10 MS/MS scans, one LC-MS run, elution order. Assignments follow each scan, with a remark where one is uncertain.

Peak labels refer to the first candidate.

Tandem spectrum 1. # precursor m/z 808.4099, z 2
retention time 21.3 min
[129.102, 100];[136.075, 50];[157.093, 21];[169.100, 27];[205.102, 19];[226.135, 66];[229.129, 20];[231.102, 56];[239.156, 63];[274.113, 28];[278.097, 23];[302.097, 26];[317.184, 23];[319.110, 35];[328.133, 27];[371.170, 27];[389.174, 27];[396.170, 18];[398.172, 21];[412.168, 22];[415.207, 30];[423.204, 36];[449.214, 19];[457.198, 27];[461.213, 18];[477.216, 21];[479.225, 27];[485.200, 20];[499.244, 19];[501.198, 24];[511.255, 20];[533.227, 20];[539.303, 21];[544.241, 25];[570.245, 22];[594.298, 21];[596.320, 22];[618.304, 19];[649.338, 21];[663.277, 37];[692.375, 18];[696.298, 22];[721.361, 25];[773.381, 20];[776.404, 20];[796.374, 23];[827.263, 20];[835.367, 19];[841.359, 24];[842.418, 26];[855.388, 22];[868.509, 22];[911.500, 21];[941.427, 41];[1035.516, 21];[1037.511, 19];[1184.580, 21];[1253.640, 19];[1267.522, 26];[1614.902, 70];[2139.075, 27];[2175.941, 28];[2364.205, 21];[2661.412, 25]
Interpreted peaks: no ion series assigned
First choice: not identified
Measured neutral mass: 1614.805 Da

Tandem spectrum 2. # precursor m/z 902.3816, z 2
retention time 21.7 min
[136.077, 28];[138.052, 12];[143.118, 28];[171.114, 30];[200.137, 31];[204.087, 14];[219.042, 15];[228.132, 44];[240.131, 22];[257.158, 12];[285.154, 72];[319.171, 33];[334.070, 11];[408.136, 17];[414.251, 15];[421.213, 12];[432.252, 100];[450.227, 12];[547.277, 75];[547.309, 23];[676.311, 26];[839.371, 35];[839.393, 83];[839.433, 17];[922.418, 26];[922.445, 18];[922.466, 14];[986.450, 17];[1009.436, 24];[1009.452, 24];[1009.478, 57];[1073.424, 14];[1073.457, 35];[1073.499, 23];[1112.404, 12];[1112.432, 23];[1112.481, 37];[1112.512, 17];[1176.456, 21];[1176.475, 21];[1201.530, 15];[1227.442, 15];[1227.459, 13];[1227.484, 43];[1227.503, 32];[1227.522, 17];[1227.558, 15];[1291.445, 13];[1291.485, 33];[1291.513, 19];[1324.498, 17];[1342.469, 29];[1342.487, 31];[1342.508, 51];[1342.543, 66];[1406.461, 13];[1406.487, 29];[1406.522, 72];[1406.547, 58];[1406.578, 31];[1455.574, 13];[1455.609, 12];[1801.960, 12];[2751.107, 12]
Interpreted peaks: 136.077 Y immonium | 143.118 a2 | 171.114 b2 | 257.158 a3 | 285.154 b3 | 319.171 y3 | 334.070 int DDC | 408.136 int YED | 414.251 y4-H2O | 432.252 y4 | 547.277 y5 | 839.393 y7 | 922.418 y8-CH4SO | 1009.452 y9-CH4SO | 1073.457 y9 | 1176.475 y10 | 1227.484 y11-CH4SO | 1291.485 y11 | 1406.522 y12 | 1455.609 y13-CH4SO
First choice: GLNLDDCSM[+15.9949]YEDISRG 99%
Calculated monoisotopic mass: 1802.7451 Da; Source protein: B-cell antigen receptor complex-associated protein alpha chain (CD79A, P11912); Taxon: Homo sapiens; Measured neutral mass: 1802.749 Da; Order taken from the database: G1-L2, S8-M9, Y10-E11, S14-G16

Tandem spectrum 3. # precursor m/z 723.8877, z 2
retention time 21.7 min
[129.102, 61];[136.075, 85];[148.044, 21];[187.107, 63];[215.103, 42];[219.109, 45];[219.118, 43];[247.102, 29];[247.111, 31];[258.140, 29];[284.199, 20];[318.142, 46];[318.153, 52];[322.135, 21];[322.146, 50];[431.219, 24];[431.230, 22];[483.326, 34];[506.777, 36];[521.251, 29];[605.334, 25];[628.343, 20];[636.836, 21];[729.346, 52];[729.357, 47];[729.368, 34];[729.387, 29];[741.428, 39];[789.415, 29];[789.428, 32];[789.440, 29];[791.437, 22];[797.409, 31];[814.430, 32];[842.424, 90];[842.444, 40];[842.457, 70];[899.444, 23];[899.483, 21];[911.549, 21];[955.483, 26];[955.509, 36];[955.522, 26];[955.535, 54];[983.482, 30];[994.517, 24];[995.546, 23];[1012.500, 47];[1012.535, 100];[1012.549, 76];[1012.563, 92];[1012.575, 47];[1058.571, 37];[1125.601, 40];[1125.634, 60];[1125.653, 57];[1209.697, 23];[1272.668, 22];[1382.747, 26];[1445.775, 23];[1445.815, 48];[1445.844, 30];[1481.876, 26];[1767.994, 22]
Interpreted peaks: 187.107 a2 | 215.103 b2 | 284.199 int IIG | 322.146 y3 | 506.777 b11^2 | 605.334 y6 | 636.836 b13^2 | 729.357 b8 | 842.444 b9 | 955.522 b10 | 1012.549 b11 | 1125.634 b12 | 1272.668 b13
First choice: DVGSNKGAIIGLM[+15.9949]VG 99%
Calculated monoisotopic mass: 1445.7548 Da; Source protein: Amyloid-beta precursor protein (APP, P05067); Taxon: Homo sapiens; Measured neutral mass: 1445.761 Da; Order taken from the database: D1-V2, G3-A8, V14-G15

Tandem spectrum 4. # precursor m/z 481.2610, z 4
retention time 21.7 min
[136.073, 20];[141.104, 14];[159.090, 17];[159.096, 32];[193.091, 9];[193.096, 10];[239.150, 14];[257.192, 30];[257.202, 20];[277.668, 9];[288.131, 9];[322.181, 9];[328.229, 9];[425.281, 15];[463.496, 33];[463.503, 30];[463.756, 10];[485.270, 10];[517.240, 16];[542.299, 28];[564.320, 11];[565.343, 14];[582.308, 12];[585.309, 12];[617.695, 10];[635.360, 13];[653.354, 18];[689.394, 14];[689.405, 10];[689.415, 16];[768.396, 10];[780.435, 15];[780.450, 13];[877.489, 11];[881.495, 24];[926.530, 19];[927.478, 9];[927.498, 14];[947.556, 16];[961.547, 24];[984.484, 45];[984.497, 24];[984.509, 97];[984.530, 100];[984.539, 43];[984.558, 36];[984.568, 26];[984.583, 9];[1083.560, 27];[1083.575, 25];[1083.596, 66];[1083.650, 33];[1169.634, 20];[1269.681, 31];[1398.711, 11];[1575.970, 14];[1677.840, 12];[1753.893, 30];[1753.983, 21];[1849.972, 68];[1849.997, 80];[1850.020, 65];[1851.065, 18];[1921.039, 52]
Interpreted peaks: no ion series assigned
First choice: no reliable match
Measured neutral mass: 1921.015 Da

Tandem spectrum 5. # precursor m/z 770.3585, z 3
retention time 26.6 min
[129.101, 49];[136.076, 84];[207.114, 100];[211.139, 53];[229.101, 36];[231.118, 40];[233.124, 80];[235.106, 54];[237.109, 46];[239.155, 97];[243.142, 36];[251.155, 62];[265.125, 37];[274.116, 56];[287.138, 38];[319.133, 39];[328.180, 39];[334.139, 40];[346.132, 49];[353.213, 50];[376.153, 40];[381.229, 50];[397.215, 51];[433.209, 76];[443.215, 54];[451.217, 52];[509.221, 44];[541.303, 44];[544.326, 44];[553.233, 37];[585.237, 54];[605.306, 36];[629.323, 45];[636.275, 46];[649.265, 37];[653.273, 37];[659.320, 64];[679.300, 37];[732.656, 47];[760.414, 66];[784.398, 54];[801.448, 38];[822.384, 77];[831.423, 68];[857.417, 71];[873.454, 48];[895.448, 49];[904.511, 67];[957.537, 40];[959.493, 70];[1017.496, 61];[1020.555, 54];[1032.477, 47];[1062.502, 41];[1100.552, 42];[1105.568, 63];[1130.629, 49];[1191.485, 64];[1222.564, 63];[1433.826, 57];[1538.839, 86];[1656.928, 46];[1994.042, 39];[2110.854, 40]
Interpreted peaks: 136.076 Y immonium | 328.180 y6-H2O^2 | 544.326 y5 | 822.384 y15^2 | 831.423 y8 | 959.493 y9 | 1062.502 y10
First choice: LPYEYTAFDFCQASEGKRPS 90%
Calculated monoisotopic mass: 2308.0470 Da; Source protein: Transmembrane 9 superfamily member 2 (TM9SF2, Q99805); Taxon: Homo sapiens; Measured neutral mass: 2308.054 Da; Order taken from the database: L1-Y5, T6-F10, A13-E15, G16-S20

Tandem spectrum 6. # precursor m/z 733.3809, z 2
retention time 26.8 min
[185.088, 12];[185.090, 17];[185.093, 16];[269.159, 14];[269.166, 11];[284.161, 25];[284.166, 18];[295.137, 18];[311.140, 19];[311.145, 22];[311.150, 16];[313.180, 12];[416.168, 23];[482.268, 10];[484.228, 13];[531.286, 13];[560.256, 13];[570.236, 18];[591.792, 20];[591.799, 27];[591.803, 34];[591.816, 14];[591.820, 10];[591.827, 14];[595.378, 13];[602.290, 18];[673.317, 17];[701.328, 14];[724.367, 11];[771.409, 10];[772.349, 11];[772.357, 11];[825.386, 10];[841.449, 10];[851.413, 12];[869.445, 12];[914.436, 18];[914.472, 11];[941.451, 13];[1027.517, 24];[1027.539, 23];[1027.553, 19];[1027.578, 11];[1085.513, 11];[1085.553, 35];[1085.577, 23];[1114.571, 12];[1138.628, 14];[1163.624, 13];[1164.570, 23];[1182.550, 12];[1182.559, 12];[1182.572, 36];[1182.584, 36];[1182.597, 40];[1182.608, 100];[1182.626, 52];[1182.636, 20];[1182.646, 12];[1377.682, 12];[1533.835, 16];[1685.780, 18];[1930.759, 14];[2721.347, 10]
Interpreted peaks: 185.093 b2 | 269.159 y2 | 284.161 b3 | 482.268 y5 | 591.799 y13^2 | 724.367 precursor-H2O^2 | 1085.553 y12 | 1164.570 y13-H2O | 1182.597 y13
First choice: SPVPGSACTALAAALH 90%
Calculated monoisotopic mass: 1464.7395 Da; Source protein: Adhesion G-protein coupled receptor G5 (ADGRG5, Q8IZF4); Taxon: Homo sapiens; Measured neutral mass: 1464.747 Da; Order taken from the database: S1-P2, G5-L11, L15-H16

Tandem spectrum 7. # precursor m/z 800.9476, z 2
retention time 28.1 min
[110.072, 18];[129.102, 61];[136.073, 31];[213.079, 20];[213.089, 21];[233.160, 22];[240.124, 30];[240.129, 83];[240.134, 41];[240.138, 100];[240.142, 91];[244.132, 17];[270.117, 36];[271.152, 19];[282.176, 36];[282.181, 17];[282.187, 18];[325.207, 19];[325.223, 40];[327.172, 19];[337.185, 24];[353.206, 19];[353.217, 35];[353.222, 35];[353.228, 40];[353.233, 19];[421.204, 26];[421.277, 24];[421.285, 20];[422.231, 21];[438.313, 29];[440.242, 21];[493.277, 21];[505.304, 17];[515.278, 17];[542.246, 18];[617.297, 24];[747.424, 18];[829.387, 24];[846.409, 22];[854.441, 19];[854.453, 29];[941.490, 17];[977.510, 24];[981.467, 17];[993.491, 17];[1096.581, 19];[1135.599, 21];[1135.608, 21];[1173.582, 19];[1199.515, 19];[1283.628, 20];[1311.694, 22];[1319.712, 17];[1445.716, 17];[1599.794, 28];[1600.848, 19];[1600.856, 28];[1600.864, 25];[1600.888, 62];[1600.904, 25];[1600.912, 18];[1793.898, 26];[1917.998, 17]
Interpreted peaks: 282.181 b3 | 325.223 a4 | 353.217 b4 | 505.304 y5 | 747.424 y7 | 854.453 b9 | 977.510 y9 | 1096.581 b11 | 1135.599 y11 | 1311.694 b13 | 1319.712 y13
First choice: LPAALSATEIEKSISA 90%
Calculated monoisotopic mass: 1599.8720 Da; Source protein: Tumor necrosis factor receptor superfamily member 17 (TNFRSF17, Q02223); Taxon: Homo sapiens; Measured neutral mass: 1599.881 Da; Order taken from the database: L1-A3, S6-A7, T8-E9, I10-E11, K12-S13, I14-A16

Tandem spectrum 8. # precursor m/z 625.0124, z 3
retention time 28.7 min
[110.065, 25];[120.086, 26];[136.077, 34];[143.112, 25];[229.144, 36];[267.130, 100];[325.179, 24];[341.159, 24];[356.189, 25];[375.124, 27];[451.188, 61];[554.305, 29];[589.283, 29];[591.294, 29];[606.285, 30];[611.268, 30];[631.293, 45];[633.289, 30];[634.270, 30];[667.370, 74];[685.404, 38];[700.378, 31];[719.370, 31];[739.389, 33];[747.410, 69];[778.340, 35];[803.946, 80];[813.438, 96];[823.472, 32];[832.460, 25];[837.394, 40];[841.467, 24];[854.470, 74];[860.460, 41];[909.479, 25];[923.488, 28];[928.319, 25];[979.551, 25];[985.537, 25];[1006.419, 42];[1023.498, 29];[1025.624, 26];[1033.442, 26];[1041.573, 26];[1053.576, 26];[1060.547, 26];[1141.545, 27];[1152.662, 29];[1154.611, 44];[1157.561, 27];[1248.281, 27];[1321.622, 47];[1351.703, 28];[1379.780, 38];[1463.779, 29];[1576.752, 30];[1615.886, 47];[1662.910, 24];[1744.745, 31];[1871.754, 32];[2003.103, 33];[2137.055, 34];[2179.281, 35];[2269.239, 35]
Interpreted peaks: 267.130 y2 | 667.370 b6 | 747.410 b15^2 | 803.946 b16^2 | 823.472 b8 | 854.470 b17^2
First choice: NPKDVLVGADSVRAAITF 90%
Calculated monoisotopic mass: 1872.0105 Da; Source protein: Synaptogyrin-2 (SYNGR2, O43760); Taxon: Homo sapiens; Measured neutral mass: 1872.015 Da; Order taken from the database: N1-L6, V7-G8, A9-A15

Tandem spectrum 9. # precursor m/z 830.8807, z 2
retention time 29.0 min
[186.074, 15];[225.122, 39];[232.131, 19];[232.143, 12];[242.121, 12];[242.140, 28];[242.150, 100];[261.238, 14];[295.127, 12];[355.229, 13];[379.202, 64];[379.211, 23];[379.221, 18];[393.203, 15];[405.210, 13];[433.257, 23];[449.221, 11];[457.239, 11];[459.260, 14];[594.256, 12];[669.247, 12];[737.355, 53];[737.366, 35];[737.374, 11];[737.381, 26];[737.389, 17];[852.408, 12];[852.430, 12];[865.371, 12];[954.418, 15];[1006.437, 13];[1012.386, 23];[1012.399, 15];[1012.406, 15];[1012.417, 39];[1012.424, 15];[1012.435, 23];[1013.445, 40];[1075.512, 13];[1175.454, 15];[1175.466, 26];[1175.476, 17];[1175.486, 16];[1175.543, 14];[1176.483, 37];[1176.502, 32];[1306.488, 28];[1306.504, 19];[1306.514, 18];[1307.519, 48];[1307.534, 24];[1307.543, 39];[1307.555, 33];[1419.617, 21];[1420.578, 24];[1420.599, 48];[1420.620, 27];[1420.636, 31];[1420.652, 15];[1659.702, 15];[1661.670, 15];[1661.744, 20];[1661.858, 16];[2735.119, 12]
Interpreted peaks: 225.122 b2-NH3 | 242.150 b2 | 355.229 b3 | 379.211 y3 | 737.355 y7 | 1006.437 b9-NH3 | 1012.417 y10 | 1175.476 y11 | 1306.514 y12 | 1419.617 y13 | 1420.620 y13 isotope
First choice: IQIMYGCDVGSDGRF 90%
Calculated monoisotopic mass: 1659.7385 Da; Source protein: HLA class I histocompatibility antigen, A alpha chain (HLA-A, P04439); Taxon: Homo sapiens; Measured neutral mass: 1659.747 Da; Order taken from the database: I1-Q2, G6-D8, V9-D12, G13-F15

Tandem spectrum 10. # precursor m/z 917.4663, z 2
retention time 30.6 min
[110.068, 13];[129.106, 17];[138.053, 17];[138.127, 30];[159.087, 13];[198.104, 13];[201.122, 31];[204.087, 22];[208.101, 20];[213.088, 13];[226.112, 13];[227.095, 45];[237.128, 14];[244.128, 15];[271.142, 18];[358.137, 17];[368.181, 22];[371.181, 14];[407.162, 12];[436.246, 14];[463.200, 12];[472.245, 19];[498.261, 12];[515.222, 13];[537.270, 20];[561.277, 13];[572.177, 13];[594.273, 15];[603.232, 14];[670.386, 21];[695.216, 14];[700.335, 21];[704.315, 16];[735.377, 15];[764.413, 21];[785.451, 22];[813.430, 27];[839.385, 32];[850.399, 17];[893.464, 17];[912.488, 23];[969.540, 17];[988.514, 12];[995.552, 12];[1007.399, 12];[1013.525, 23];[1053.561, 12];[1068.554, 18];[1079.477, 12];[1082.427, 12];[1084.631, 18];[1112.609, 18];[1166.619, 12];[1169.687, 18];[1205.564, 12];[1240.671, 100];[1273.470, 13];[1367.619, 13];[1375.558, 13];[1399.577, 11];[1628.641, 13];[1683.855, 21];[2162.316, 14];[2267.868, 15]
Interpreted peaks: 201.122 a2 | 237.128 y2 | 472.245 b4 | 498.261 b9-H2O^2 | 700.335 b6 | 704.315 y6-H2O | 813.430 b7 | 912.488 b8 | 1013.525 b9 | 1112.609 b10 | 1240.671 b11
First choice: DLSRNNLVTVQPEMFA 98%
Calculated monoisotopic mass: 1832.9091 Da; Source protein: Toll-like receptor 9 (TLR9, Q9NR96); Taxon: Homo sapiens; Measured neutral mass: 1832.918 Da; Order taken from the database: D1-R4, P12-M14, F15-A16

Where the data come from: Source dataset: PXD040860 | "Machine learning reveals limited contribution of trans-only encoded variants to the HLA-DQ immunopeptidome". The origin of the sample is Homo sapiens. Data were acquired on peptides that had not been treated with a protease. Instrument | TripleTOF 5600.